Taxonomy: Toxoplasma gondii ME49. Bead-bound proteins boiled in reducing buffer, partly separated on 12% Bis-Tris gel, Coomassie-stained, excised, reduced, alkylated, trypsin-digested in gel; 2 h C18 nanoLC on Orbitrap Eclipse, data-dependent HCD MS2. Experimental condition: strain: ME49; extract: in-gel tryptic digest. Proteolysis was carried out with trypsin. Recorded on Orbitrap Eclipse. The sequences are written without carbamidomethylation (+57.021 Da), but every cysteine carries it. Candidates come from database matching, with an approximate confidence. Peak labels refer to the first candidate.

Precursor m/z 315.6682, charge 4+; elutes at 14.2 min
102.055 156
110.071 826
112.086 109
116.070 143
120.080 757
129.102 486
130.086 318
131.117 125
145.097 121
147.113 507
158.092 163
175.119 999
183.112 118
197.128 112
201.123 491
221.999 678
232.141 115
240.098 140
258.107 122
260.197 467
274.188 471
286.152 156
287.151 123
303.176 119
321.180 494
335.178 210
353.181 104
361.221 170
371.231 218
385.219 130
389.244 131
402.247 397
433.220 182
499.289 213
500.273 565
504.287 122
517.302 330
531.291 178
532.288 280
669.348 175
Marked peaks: 175.119 -> y1, 274.188 -> y2, 361.221 -> y3, 433.220 -> b3, 532.288 -> b4, 669.348 -> b5, 335.178 -> b5++, 158.092 -> y1-NH3, 287.151 -> b2-NH3, 385.219 -> internal-REV, 102.055 -> immonium E, 110.071 -> immonium H, 112.086 -> immonium R-NH3, 120.080 -> immonium F
Rank 1: FREVHETSVR, almost certain
Molecular formula: C54H86N18O17
Calculated monoisotopic mass: 1258.6418 Da
Precursor error: +1.5 ppm
Bond coverage: 6 of 9
Source protein: Transmembrane protein (TGME49_313080, A0A125YIQ9)
Precursor neutral mass: 1258.644 Da
Residues the ladder does not order: F1-E3, E6-T7